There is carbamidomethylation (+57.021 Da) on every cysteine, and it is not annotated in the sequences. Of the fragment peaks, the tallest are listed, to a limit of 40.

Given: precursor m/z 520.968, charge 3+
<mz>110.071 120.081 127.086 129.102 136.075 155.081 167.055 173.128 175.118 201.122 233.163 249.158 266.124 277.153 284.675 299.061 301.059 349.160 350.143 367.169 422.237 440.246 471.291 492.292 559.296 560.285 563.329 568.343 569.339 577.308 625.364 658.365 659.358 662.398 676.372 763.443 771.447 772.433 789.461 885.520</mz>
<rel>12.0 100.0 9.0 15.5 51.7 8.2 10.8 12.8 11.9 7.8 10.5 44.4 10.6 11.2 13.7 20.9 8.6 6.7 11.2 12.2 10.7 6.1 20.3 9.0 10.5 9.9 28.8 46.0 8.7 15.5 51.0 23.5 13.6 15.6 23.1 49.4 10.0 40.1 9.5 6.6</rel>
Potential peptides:
1) QHTPLVLFGPPGIGK 0.99
Chemical formula: C74H117N19O18
Calculated monoisotopic mass: 1559.8824 Da
Intensity explained: 60%
Order not fixed by the main ion series: Q1-H2, P4-L5, P11-K15
Matched peaks:
m/z 110.07: imm. H
m/z 120.08: imm. F
m/z 127.09: internal GP-CO
m/z 129.10: y1-H2O
m/z 155.08: internal GP
m/z 266.12: b2
m/z 284.68: y6^2
m/z 349.16: b3-H2O
m/z 350.14: b3-NH3
m/z 367.17: b3
m/z 422.24: internal PPGIG
m/z 471.29: y5
m/z 559.30: b5-H2O
m/z 560.29: b5-NH3
m/z 568.34: y6
m/z 577.31: b5
m/z 625.36: y7
m/z 658.37: b6-H2O
m/z 676.37: b6
m/z 771.45: b7-H2O
m/z 772.43: y8
m/z 789.46: b7
m/z 885.52: y9

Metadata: The biological material was derived from Homo sapiens. Protease for the digest: trypsin. Tandem mass spectra were obtained by HCD.